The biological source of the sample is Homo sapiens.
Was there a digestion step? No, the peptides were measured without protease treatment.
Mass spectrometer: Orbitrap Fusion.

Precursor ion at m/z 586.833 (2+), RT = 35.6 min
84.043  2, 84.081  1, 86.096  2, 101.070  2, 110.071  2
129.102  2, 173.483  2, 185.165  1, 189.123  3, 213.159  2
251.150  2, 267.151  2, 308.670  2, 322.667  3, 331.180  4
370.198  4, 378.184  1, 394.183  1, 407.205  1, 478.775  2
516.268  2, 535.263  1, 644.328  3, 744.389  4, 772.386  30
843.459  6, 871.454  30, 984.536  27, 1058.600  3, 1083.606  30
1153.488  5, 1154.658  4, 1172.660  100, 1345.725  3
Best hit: HLHQQQVLVA
Estimated probability: 99%
Alternative assignments: none close
PTMs: none
Calculated monoisotopic mass: 1171.6462 Da
Intensity explained: 89%
Bonds covered: 7 of 9
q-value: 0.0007
From protein: RNA-binding protein 27 (RBM27, Q9P2N5)
Protein positions: 708-717
Organism: Homo sapiens
Neutral mass: 1171.651 Da
Residues the ladder does not order: H1-L2, H3-Q4
Annotated peaks: imm(Q-NH3) = 84.043, imm(L/I) = 86.096, imm(Q) = 101.070, imm(H) = 110.071, internal VL-CO = 185.165, y2 = 189.123, internal VL = 213.159, b2 = 251.150, b5^2+ = 322.667, b3-H2O = 370.198, b6-NH3^2+ = 378.184, internal HQQ = 394.183, b4 = 516.268, b5 = 644.328, a6 = 744.389, b6 = 772.386, a7 = 843.459, b7 = 871.454, b8 = 984.536, b9 = 1083.606, p = 1172.660